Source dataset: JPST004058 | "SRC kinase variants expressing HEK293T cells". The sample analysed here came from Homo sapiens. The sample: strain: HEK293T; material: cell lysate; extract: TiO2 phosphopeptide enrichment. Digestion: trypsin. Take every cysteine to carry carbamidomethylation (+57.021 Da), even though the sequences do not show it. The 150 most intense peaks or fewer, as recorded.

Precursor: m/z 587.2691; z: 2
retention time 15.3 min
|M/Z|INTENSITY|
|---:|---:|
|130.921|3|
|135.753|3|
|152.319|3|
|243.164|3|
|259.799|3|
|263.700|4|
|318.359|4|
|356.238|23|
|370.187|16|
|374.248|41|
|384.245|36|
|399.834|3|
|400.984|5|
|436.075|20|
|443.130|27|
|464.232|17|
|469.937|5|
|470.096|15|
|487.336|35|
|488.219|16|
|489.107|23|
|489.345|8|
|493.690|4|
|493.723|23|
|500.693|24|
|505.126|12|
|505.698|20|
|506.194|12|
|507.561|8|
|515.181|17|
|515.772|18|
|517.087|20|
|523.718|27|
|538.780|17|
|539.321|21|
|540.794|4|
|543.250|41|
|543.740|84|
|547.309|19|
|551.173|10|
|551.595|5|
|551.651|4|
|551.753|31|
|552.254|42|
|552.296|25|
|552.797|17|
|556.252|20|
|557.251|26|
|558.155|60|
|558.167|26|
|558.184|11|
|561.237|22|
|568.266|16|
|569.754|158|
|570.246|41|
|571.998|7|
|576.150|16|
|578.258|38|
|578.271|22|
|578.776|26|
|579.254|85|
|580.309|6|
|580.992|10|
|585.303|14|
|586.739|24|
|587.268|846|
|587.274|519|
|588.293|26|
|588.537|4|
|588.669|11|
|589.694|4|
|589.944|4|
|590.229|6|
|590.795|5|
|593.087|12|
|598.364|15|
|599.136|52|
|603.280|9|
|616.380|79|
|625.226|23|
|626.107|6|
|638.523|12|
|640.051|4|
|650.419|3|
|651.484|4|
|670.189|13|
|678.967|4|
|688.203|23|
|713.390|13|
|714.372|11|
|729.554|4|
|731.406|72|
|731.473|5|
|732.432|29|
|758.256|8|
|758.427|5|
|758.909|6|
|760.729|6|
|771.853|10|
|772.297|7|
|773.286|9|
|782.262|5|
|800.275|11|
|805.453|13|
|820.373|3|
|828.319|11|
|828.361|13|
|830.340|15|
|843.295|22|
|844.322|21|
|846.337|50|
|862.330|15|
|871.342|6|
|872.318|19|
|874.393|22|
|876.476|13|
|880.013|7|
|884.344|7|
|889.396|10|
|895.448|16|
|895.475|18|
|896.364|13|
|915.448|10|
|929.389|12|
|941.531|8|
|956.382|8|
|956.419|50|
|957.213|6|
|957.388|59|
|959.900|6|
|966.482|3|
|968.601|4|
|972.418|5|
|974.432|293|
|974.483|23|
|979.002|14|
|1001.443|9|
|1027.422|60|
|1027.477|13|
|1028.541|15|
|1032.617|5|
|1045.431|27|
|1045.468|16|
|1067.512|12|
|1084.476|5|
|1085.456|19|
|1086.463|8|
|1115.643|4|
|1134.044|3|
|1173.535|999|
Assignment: AQY(+79.97)DELARK
Confidence: near certain
Alternative assignments: none found
Mods: phosphorylation on Y3 | Elemental formula: C47H77N14O19P | Bond coverage: 7 of 8 | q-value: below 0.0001 | Organism: Homo sapiens
Peak annotations: y3-H2O = 356.238; y3 = 374.248; b3 = 443.130; y4 = 487.336; b8-NH3 2+ = 505.698; y8 2+ = 551.753; y8 2+ M+1 = 552.254; b4 = 558.155; parent-H2O 2+ = 578.258; parent 2+ = 587.268; y5-H2O = 598.364; y5 = 616.380; y6-H2O = 713.390; y6-NH3 = 714.372; y6 = 731.406; b6-H2O = 782.262; b6 = 800.275; y7-H2O = 956.419; y7-NH3 = 957.388; y7 = 974.432; b8 = 1027.422; y8-H2O = 1084.476; y8-NH3 = 1085.456; y8-NH3 M+1 = 1086.463